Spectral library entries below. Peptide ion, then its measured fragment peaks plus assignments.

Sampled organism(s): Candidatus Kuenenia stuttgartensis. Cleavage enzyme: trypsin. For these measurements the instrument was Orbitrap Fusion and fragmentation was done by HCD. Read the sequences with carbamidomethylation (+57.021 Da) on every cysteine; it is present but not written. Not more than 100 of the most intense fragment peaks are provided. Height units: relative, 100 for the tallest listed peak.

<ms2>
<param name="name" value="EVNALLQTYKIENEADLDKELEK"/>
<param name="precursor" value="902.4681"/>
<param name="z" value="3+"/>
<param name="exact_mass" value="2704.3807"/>
<x>123.948 123.952 123.966 124.009 124.071 129.103 131.576 131.595 131.639 131.665 139.926 139.930 139.951 140.024 149.102 149.124 159.200 159.230 159.249 170.352 170.371 170.420 170.469 173.468 173.473 178.054 182.569 182.679 182.734 182.755 183.114 185.166 196.338 196.517 196.523 196.546 196.668 196.733 197.130 201.125 210.026 211.926 211.952 212.088 212.161 214.156 227.104 229.121 229.311 229.396 242.151 248.778 248.913 260.042 270.807 296.043 296.245 299.173 310.142 324.902 324.916 325.081 325.152 328.152 343.163 358.212 358.404 358.510 396.189 396.902 414.201 491.231 495.758 527.285 570.280 646.379 683.365 781.360 781.861 828.428 837.435 874.493 879.356 969.494 989.521 992.440 1024.518 1025.012 1033.522 1038.564 1060.556 1090.065 1121.485 1146.607 1182.125 1234.567 1239.147 1247.136 1561.710 1562.715</x>
<i>12 13 13 13 12 19 16 13 15 13 12 14 12 13 14 16 12 15 12 14 12 12 12 18 47 60 12 13 15 15 15 12 13 12 12 12 13 15 14 44 28 13 13 14 13 55 21 14 13 17 17 12 15 15 12 12 12 13 14 14 12 12 33 22 21 14 15 13 36 13 25 29 14 13 22 13 16 21 31 16 12 14 100 28 13 21 13 33 31 19 17 41 28 27 23 12 40 14 23 32</i>
<label>"" "" "" "" "" "y1-H2O" "" "" "" "" "" "" "" "" "" "" "" "" "" "" "" "" "" "" "" "" "" "" "" "" "" "" "" "" "" "" "" "" "" "a2" "" "" "" "" "" "" "" "b2" "" "" "" "" "" "" "" "" "" "int NAL" "" "" "" "" "b3-H2O" "" "b3" "" "" "" "b4-H2O" "" "b4" "" "" "b5" "" "y5" "" "" "" "y14-H2O++" "y14++" "y7" "" "y16++" "y8" "" "y17-H2O++" "y17-NH3++" "y17++" "" "y9" "y18++" "" "y19++" "y20++" "" "y21++" "" "" ""</label>
</ms2>
Match probability: 99%

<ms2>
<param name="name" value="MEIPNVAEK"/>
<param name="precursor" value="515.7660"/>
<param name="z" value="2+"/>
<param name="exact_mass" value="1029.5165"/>
<x>120.082 123.984 124.003 129.103 130.087 131.612 131.630 136.077 139.896 143.119 147.114 157.135 160.044 170.064 170.436 173.472 175.120 176.021 176.108 178.054 182.823 185.166 188.075 196.618 197.130 199.182 201.125 203.021 204.136 210.027 211.145 212.042 212.104 213.161 215.086 215.140 217.083 221.130 229.120 231.114 233.097 243.081 243.135 244.065 249.125 258.146 261.092 270.183 270.964 272.162 276.157 278.053 283.178 286.178 300.157 311.173 317.220 329.184 341.184 346.142 347.194 354.216 372.226 374.176 378.034 382.211 385.726 396.045 396.263 414.273 424.258 428.264 446.263 483.259 494.228 495.296 511.254 529.264 560.306 599.354 610.395 617.340 618.323 624.339 639.350 640.331 657.360 667.417 671.351 730.423 731.408 752.434 770.445 782.445 818.420 845.459 860.453 881.477 883.493 899.489</x>
<i>21 1 1 6 2 1 1 2 1 11 3 1 3 2 1 2 2 4 10 6 1 6 10 1 1 1 5 1 5 3 1 3 9 2 2 4 1 13 1 2 38 1 1 2 5 2 75 4 1 3 2 1 2 1 3 12 1 7 1 1 7 2 3 4 1 8 2 3 3 26 2 3 6 2 1 2 9 2 6 1 3 2 4 2 3 2 100 10 3 1 8 2 30 15 8 2 5 3 5 12</i>
<label>"" "" "" "y1-H2O" "y1-NH3" "" "" "" "" "" "y1" "" "" "" "" "" "" "" "" "" "" "" "" "" "" "" "" "" "" "" "int IP" "" "int PN" "" "" "int EI-CO" "" "" "" "" "a2" "b2-H2O" "int EI" "" "" "y2-H2O" "b2" "" "" "" "y2" "" "" "" "int VAE" "int PNV" "" "y6++" "" "" "y3" "" "" "b3" "" "int PNVA" "y7++" "" "" "" "int IPNV" "" "y4" "" "" "" "int PNVAE" "" "y5" "" "" "" "" "" "y6-H2O" "y6-NH3" "y6" "" "" "" "" "y7-H2O" "y7" "" "" "" "" "y8-H2O" "" "y8"</label>
</ms2>
Match probability: 99%

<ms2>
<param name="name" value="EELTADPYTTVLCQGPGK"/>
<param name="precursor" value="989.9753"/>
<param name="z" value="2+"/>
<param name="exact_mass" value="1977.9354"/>
<x>123.874 123.912 123.943 123.986 123.989 131.495 131.518 131.534 131.537 131.568 131.614 131.618 139.838 139.885 139.918 139.922 139.974 149.002 149.053 149.089 149.093 149.146 159.097 159.101 159.136 159.198 159.202 159.255 159.265 170.258 170.297 170.301 170.329 170.365 170.370 173.471 178.054 182.631 182.679 182.710 182.749 182.755 182.825 196.415 196.457 196.473 196.497 196.535 196.620 210.026 211.807 211.814 211.941 211.969 212.037 215.140 229.090 248.570 248.577 248.630 259.094 262.057 270.653 270.765 288.120 295.816 295.933 296.047 301.188 324.938 324.985 326.173 354.168 358.210 358.242 372.178 396.626 401.205 437.205 442.246 455.216 473.226 486.270 495.602 508.242 646.301 651.832 659.289 660.837 731.161 759.385 858.454 959.502 1060.549 1124.516 1223.615 1320.667 1360.677 1435.694 1506.733</x>
<i>7 9 8 7 8 7 7 8 7 8 7 7 8 7 7 8 6 8 7 6 8 9 8 7 8 9 7 7 7 8 7 7 8 8 7 13 84 7 7 8 7 7 8 7 7 7 7 7 7 27 7 7 7 7 7 8 8 7 7 7 36 9 7 7 16 7 7 7 8 7 7 7 13 20 7 12 7 13 19 6 19 7 7 7 7 24 7 7 9 7 27 11 20 22 7 7 100 7 26 14</i>
<label>"" "" "" "" "" "" "" "" "" "" "" "" "" "" "" "" "" "" "" "" "" "" "" "" "" "" "" "" "" "" "" "" "" "" "" "" "" "" "" "" "" "" "" "" "" "" "" "" "" "" "" "" "" "" "" "" "" "" "" "" "b2" "" "" "" "int TAD" "" "" "" "y3" "" "" "" "b3-H2O" "y4" "" "b3" "" "int LTAD" "" "" "b4-H2O" "b4" "y5" "" "" "y6" "y12-H2O++" "b6" "y12++" "" "y7" "y8" "y9" "y10" "" "y11" "y12" "" "y13" "y14"</label>
</ms2>
Match probability: 99%

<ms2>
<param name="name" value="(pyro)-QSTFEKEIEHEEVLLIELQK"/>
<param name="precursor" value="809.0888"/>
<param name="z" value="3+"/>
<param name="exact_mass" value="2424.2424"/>
<x>120.082 123.639 123.669 129.103 130.087 131.225 131.242 134.994 139.572 139.590 139.612 139.655 147.114 148.721 148.741 148.765 158.849 160.044 169.940 169.994 170.061 173.469 178.054 182.354 182.378 196.041 196.113 196.161 210.027 211.381 211.410 211.490 212.022 227.177 228.627 228.741 228.750 228.802 240.136 242.151 246.081 248.116 248.211 257.162 258.146 270.159 270.255 270.334 275.173 276.019 277.120 295.274 295.385 324.174 324.293 356.220 357.404 357.422 388.257 419.195 441.224 447.190 494.663 500.274 517.301 558.433 576.233 592.785 606.783 630.385 657.307 671.305 675.887 721.829 726.821 735.827 743.470 771.363 785.361 791.005 803.088 827.906 833.366 841.903 856.554 861.472 884.447 889.441 898.446 925.521 946.454 955.490 955.623 990.043 1019.510 1075.499 1084.666 1212.561 1213.709 1351.785</x>
<i>29 10 8 21 12 8 10 37 10 8 10 9 20 11 9 10 9 23 9 11 8 10 100 11 8 8 10 9 69 8 8 10 10 8 8 10 9 10 12 10 55 8 9 15 30 9 10 9 18 30 8 8 9 9 8 8 8 8 22 16 8 15 9 11 23 11 11 10 43 25 12 42 15 11 10 84 33 18 67 9 13 15 12 64 43 9 10 8 32 15 11 9 24 11 15 27 33 9 21 10</i>
<label>"F immonium" "" "" "y1-H2O" "y1-NH3" "" "" "" "" "" "" "" "y1" "" "" "" "" "" "" "" "" "" "" "" "" "" "" "" "" "" "" "" "" "int LL" "" "" "" "" "" "int LQ" "" "" "" "y2-H2O" "y2-NH3" "" "" "" "y2" "" "int FE" "" "" "" "" "int LIE" "" "" "y3" "a4" "" "b4" "" "y4-NH3" "y4" "" "b5" "" "b10++" "y5" "" "b11++" "y11++" "" "b12-H2O++" "b12++" "y6" "" "b13++" "" "parent-H2O+++" "" "b7" "b14++" "y7" "y14++" "" "b15-H2O++" "b15++" "y15++" "b8" "" "y8" "y16++" "b17++" "b9" "y9" "b10" "y10" ""</label>
</ms2>
Match probability: 99%